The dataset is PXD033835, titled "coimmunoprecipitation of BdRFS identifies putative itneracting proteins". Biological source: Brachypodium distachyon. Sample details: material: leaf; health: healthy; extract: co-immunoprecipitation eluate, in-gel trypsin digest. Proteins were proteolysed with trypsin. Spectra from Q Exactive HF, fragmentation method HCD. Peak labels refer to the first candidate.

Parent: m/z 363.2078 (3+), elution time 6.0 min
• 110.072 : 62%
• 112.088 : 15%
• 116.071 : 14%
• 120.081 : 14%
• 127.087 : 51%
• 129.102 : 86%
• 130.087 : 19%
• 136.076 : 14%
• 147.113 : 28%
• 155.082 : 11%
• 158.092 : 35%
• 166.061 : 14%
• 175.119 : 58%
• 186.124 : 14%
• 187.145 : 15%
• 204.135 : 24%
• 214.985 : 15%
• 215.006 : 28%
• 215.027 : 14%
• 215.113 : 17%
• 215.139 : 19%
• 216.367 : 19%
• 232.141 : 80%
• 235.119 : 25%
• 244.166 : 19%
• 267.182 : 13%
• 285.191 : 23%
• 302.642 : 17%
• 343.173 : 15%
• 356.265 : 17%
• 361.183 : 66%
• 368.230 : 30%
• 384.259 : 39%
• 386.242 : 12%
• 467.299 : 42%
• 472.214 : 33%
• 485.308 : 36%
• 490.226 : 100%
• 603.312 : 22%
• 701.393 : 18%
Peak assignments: 175.119: y1 | 232.141: y2 | 361.183: y3 | 490.226: y4 | 603.312: y5 | 186.124: b2 | 285.191: b3 | 384.259: b4 | 485.308: b5 | 158.092: y1-NH3 | 215.113: y2-NH3 | 343.173: y3-H2O | 472.214: y4-H2O | 267.182: b3-H2O | 467.299: b5-H2O | 356.265: a4 | 187.145: int. TL-CO | 215.139: int. TL | 112.088: immonium R-NH3
Rank 1: KGVVTLEEGR - near certain
PTMs: none
Elemental formula: C46H82N14O16
Calculated monoisotopic mass: 1086.6033 Da
Error: -1.6 ppm
Matched intensity: 55%
Backbone bonds with an ion: 8 of 9
Source protein: RuBisCO large subunit-binding protein subunit beta, chloroplastic (LOC100837414, I1H1D0)
Protein positions: 225-234
Taxon: Brachypodium distachyon
Observed mass: 1086.602 Da